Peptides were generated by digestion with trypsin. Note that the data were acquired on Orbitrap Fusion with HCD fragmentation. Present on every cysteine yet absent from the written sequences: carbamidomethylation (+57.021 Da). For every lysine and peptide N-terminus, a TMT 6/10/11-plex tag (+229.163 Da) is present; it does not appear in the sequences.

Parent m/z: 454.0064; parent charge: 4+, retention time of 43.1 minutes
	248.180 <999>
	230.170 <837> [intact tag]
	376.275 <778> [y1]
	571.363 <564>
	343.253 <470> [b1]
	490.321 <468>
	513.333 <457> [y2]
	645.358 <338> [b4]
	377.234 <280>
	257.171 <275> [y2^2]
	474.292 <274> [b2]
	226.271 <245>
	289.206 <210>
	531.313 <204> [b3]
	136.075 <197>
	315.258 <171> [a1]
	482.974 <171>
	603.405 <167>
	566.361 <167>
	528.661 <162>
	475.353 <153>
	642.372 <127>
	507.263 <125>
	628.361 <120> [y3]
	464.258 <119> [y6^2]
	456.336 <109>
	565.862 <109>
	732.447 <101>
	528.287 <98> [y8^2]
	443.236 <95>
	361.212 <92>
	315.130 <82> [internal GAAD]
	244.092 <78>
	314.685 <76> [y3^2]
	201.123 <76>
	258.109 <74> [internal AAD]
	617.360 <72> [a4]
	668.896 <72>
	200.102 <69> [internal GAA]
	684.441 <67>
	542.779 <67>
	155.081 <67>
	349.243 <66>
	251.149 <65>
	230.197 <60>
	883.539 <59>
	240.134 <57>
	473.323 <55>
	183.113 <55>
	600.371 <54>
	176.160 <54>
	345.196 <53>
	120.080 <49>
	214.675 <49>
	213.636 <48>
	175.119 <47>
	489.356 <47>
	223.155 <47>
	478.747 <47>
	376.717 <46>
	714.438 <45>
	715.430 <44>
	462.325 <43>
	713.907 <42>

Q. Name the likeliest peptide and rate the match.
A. IMGNLGAADIDHK [confident, 99%]

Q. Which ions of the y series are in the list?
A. y1, y2, y3, y6 and y8.

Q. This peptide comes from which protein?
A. Splicing factor 3B subunit 1 (SF3B1, O75533), residues 875 to 887.

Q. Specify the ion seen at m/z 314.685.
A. For m/z 314.685, the assignment is y3^2: the last 3 residues (DHK), charge 2+.

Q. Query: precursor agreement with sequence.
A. With a calculated m/z of 454.0065, the error comes to -0.3 ppm.